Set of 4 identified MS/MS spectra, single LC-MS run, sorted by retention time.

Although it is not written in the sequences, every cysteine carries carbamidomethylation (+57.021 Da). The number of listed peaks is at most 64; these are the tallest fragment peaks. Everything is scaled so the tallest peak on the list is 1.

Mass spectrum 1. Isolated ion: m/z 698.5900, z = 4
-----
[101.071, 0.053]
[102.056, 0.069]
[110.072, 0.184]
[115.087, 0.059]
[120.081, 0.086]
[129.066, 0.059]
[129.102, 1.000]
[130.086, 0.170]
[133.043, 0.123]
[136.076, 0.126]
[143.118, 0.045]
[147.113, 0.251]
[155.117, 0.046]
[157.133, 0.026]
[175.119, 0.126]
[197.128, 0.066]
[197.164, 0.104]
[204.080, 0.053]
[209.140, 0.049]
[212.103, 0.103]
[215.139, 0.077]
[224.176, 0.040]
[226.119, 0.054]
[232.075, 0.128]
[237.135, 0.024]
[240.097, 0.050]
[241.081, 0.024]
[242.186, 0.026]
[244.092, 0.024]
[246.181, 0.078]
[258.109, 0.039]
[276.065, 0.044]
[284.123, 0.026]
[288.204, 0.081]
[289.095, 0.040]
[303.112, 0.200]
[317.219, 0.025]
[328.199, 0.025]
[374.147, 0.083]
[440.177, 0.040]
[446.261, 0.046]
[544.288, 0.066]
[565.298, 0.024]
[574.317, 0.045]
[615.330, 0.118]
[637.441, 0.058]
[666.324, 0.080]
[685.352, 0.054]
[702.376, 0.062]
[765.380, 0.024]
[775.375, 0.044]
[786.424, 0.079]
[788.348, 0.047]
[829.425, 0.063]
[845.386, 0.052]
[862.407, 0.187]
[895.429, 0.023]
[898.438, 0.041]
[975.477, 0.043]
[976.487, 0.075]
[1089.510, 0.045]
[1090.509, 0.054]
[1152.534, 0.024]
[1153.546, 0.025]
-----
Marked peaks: y1-H2O 129.102, y1 147.113, ACA internal 303.112, y7 862.407, y1-NH3 130.086, immonium C(cam) 133.043, b6 615.330, ACAA internal 374.147, b12++ 666.324, y2 246.181, immonium E 102.056, b5 544.288, b8 829.425, y6 702.376, y6-NH3 685.352, y9 1090.509, immonium Q 101.071, y7-NH3 845.386, y4 446.261, y5 574.317, y8 975.477, b2-H2O 224.176, b2 242.186, y3 317.219, b4++ 237.135
Ranking: {"KIACAAVDCVKDKNQDLCQQEAVK": "probable, 90%"}
Explained intensity: 57%
Cleavages seen: 15 of 23
Protein match: Protein disulfide-isomerase A5 (PDIA5, Q14554)
Order not shown by the fragments: K1-I2, A3-C4, V7-D8, C9-D12, K13-Q15

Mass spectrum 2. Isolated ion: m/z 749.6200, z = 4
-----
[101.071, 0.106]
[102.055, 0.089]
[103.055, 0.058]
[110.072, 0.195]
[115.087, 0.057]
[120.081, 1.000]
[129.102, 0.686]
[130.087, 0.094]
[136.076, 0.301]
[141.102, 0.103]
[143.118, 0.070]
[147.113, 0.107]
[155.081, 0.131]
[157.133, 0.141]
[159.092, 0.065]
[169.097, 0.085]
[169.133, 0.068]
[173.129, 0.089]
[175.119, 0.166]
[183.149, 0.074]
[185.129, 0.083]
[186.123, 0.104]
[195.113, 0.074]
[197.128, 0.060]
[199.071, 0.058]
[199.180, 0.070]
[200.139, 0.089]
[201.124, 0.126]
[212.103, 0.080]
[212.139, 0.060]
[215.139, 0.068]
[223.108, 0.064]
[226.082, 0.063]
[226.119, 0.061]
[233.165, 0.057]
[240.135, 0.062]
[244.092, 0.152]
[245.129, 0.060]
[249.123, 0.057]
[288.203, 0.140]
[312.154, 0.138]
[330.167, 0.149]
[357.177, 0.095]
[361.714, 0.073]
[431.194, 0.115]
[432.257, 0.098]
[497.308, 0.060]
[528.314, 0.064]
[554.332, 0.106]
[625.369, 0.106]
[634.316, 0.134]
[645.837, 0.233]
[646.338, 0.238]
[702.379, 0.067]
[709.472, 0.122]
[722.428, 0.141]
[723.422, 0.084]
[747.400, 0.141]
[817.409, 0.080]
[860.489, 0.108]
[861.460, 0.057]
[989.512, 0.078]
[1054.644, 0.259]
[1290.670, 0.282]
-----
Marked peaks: immonium F 120.081, y1-H2O 129.102, y11 1290.670, y11++ isotope 646.338, y11++ 645.837, y6 747.400, y5 634.316, PGFE internal 431.194, y7 860.489, y1 147.113, b2 186.123, y3 432.257, y1-NH3 130.087, immonium E 102.055, b2-NH3 169.097, y12++ 702.379
Ranking: {"GKEDGKDSEFAAIEN[+0.9840]LPGFELLSDREK": "probable, 85%", "GKEDGKDSEFAAIENLPGFELLSDREK isolated at M+1": "unlikely, 5%"}
The extra dalton could be deamidation or an isotope peak.
Explained intensity: 43%
Cleavages seen: 8 of 26
Protein match: Transcriptional adapter 2-beta (TADA2B, Q86TJ2)
Order not shown by the fragments: G1-K2, E3-N15, P17-E20, S23-D24, R25-E26

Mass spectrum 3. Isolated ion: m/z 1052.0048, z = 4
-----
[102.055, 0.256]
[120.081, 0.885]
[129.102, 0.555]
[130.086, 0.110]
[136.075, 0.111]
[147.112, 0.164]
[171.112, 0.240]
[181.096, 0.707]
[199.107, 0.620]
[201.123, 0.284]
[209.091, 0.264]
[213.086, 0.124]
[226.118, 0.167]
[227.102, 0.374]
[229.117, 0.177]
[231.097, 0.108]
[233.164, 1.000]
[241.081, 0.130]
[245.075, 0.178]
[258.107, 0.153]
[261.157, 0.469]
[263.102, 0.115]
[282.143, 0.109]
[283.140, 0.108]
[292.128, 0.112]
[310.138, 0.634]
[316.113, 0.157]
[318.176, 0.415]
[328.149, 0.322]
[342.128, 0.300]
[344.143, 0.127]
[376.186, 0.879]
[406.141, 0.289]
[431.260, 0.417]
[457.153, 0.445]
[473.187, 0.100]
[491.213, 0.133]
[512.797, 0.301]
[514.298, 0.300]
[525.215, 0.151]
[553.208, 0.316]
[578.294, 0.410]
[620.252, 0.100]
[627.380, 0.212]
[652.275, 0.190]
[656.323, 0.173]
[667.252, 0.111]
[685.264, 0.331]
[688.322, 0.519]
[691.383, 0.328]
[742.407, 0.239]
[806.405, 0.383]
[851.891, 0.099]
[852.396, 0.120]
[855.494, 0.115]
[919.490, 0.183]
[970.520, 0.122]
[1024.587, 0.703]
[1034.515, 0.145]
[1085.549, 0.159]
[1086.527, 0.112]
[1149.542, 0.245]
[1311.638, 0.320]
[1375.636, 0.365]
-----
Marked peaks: a2 233.164, immonium F 120.081, b3 376.186, EPT-H2O internal 310.138, y1-H2O 129.102, y12++ 688.322, b2 261.157, PEDD internal 457.153, y4 431.260, y3 318.176, y5 578.294, y7 806.405, y12 1375.636, PEDDLD internal 685.264, y6 691.383, EPT internal 328.149, y12-CH4SO 1311.638, y5-CH4SO 514.298, PED internal 342.128, immonium E 102.055, y10 1149.542, y7-CH4SO 742.407, y6-CH4SO 627.380, y8 919.490, y12-CH4SO++ 656.323, y1 147.112, y10-CH4SO 1085.549, DEA internal 316.113, y9 1034.515, FDID internal 491.213, DID internal 344.143, y9-CH4SO 970.520, y15++ isotope 852.396, y8-CH4SO 855.494, y1-NH3 130.086, DIDE internal 473.187, y15++ 851.891
Ranking: {"IFDIDEAEEGVKDLKIESDVQEPTEPEDDLDIM[+15.9949]LGNK": "probable, 90%"}
Explained intensity: 66%
Cleavages seen: 13 of 36
Protein match: Eukaryotic translation initiation factor 2 subunit 2 (EIF2S2, P20042)
Order not shown by the fragments: I1-F2, I4-E22, P23-E25, P26-E27, G35-N36

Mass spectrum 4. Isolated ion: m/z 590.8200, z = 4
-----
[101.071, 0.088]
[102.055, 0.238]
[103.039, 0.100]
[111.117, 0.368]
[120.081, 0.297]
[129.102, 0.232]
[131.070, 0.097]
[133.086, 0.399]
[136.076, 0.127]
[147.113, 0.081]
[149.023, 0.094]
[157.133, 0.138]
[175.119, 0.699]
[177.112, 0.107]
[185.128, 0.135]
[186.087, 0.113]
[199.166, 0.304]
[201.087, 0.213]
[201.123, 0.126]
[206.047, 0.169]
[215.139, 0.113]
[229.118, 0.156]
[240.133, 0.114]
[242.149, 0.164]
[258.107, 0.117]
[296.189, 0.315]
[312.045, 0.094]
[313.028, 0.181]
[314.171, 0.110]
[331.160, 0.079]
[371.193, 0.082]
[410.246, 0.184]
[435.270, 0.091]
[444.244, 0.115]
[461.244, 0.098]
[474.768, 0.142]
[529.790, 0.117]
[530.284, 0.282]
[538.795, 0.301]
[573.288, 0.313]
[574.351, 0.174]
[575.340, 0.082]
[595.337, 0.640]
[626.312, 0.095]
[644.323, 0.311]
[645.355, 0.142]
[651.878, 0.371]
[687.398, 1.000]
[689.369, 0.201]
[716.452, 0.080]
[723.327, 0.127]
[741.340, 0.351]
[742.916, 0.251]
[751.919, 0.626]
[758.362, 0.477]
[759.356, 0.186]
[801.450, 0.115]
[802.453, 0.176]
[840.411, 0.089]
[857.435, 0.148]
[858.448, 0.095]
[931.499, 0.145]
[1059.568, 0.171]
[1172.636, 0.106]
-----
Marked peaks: y11++ 687.398, y1 175.119, y9++ 595.337, y12++ 751.919, b7 758.362, y10++ 651.878, b7-NH3 741.340, y4++ 296.189, b5 573.288, b6 644.323, y8++ 538.795, immonium F 120.081, y8-NH3++ 530.284, y12-H2O++ 742.916, immonium E 102.055, EA internal 201.087, y5-NH3 689.369, y6++ 410.246, y6-NH3 802.453, IQ internal 242.149, DL internal 229.118, b8 857.435, y7-NH3 931.499, y7++ 474.768, AL-CO internal 157.133, AL internal 185.128, DL-CO internal 201.123, y8-H2O++ 529.790, QE internal 258.107, b4 444.244, y13++ 801.450, AN internal 186.087, LEA internal 314.171, y9-NH3 1172.636, b6-H2O 626.312, b8-NH3 840.411, immonium Q 101.071, IQE internal 371.193, b3 331.160
Ranking: {"KSDLEANVEALIQEIDFLRR isolated at M+1": "probable, 90%"}
Explained intensity: 72%
Cleavages seen: 14 of 19
Order not shown by the fragments: K1-D3, I15-D16, F17-R19

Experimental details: The analysed material came from Homo sapiens. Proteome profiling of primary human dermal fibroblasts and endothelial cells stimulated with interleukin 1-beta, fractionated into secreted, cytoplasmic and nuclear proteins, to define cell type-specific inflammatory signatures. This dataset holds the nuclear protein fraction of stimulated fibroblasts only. Experimental condition: material: fibroblast cells; treatment: interleukin 1-beta; extract: nuclear protein fraction; method: data-dependent LC-MS/MS, Q Exactive, label-free. Proteins were cut into peptides with trypsin. Precursors were fragmented using HCD.